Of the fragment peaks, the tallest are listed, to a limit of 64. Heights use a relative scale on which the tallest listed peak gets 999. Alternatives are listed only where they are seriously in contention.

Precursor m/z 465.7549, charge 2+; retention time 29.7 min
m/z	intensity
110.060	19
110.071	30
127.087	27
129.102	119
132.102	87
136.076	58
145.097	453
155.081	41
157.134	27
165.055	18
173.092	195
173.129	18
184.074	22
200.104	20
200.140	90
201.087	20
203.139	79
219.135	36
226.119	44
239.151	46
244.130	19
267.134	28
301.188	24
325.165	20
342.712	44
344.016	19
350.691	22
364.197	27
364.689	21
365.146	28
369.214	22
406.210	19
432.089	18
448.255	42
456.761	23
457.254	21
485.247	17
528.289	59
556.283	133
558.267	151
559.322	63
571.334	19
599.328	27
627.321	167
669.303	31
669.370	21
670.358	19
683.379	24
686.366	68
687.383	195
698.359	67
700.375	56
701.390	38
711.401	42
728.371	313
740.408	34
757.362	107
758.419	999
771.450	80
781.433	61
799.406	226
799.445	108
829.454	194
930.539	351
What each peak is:
* 132.10 = y1+
* 145.10 = a2+
* 155.08 = b2-H2O+
* 173.09 = b2+
* 200.10 = internal AQ
* 201.09 = internal AE
* 203.14 = y2+
* 226.12 = b3-H2O+
* 244.13 = b3+
* 364.69 = b7++
* 485.25 = internal QRAE
* 528.29 = b5+
* 559.32 = y5+
* 571.33 = a6+
* 599.33 = b6+
* 669.37 = y6-H2O+
* 670.36 = y6-NH3+
* 687.38 = y6+
* 700.38 = a7+
* 728.37 = b7+
* 740.41 = y7-H2O+
* 758.42 = y7+
* 799.41 = b8+
* 829.45 = y8+
Peptide call: TAAQRAEAL
Probability: 99%
Modified residues: none
Chemical formula: C38H67N13O14
Calculated mass: 929.4930 Da
Explained intensity: 58%
Protein's organism: Homo sapiens
Observed mass: 929.495 Da
Residues the ladder does not order: none

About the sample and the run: Organism: Homo sapiens. No protease was added before measurement. Recorded on Orbitrap Ascend.